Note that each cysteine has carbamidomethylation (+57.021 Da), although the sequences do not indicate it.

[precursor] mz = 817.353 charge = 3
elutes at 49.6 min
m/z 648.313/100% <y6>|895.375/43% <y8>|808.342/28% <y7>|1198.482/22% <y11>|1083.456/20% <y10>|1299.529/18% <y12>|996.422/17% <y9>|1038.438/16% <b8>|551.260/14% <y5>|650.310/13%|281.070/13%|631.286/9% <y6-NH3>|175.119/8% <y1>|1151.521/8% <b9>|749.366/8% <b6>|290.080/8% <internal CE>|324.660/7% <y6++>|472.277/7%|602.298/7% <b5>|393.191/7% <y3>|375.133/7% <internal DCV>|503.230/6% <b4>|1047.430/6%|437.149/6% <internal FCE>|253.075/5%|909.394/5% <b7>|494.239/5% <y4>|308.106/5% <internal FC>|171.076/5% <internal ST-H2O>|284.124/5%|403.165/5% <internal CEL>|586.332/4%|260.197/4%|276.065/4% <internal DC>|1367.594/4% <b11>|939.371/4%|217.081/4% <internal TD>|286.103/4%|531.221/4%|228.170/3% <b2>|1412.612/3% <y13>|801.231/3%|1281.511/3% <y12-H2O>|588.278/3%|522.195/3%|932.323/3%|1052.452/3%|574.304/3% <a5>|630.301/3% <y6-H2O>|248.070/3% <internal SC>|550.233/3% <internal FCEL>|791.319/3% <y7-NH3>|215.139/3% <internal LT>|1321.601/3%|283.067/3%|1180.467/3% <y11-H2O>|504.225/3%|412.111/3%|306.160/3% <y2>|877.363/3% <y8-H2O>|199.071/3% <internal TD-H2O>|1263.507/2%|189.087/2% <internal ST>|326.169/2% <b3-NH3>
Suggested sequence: VKDCVFCELTDSTSCPGTSMR
P(correct): 0.99
Intensity explained: 82%
Backbone bonds with an ion: 18 of 20
Measured neutral mass: 2449.037 Da
Peptide ends: one end was not made by the enzyme

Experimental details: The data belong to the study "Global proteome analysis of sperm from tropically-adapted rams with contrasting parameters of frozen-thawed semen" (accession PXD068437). Species sampled: Ovis aries. Sample details: strain: hair sheep. For digestion, trypsin was used. Instrument used: Q Exactive Plus.